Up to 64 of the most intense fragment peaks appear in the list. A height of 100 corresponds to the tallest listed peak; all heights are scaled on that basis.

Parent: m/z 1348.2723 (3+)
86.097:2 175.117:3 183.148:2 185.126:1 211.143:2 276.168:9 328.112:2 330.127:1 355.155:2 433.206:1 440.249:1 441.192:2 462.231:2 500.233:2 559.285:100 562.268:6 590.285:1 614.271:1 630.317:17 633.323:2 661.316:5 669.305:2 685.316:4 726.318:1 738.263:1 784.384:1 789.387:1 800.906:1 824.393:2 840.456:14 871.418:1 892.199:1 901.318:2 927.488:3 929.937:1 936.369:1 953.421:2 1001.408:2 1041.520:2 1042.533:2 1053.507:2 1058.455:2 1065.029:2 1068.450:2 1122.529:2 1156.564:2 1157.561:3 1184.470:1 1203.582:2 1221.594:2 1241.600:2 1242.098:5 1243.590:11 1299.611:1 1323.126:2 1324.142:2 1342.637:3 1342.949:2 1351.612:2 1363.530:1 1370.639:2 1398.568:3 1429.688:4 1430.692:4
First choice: FLDADVYEDDTNYPDDLLAEEGLSVSDNSPLAPGETR
Assignment confidence: confident, 99%
Modified residues: none
Formula: C174H260N42O69
Error: -4.4 ppm
Matched intensity: 75%
Cleavages seen: 19 of 36
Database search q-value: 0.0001
From protein: Particulate methane monooxygenase, B subunit (pmoB, G4SZ64)
Neutral mass: 4041.795 Da
Matched peaks: {"imm L/I": 86.10, "y1": 175.12, "int. PL-28": 183.15, "int. PL": 211.14, "y2": 276.17, "int. PDD": 328.11, "int. AEE": 330.13, "y4": 462.23, "y5": 559.29, "y6": 630.32, "a6": 633.32, "b6": 661.32, "b7": 824.39, "y8": 840.46, "y9": 927.49, "b8": 953.42, "y10": 1041.52, "b9": 1068.45, "y11": 1156.56, "y11 M+1": 1157.56, "y24(2+)": 1241.60, "y12": 1243.59, "y25(2+)": 1323.13, "y13": 1342.64, "b12": 1398.57, "y14": 1429.69, "y27(2+)": 1430.69}

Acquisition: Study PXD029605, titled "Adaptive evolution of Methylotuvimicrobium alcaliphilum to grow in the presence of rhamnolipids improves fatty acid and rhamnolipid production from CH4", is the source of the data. The sample derives from Methylotuvimicrobium alcaliphilum 20Z. Sample conditions: material: cells; medium: Pi medium with methane. The peptides result from digestion with trypsin. Which instrument? 6550 iFunnel Q-TOF LC/MS.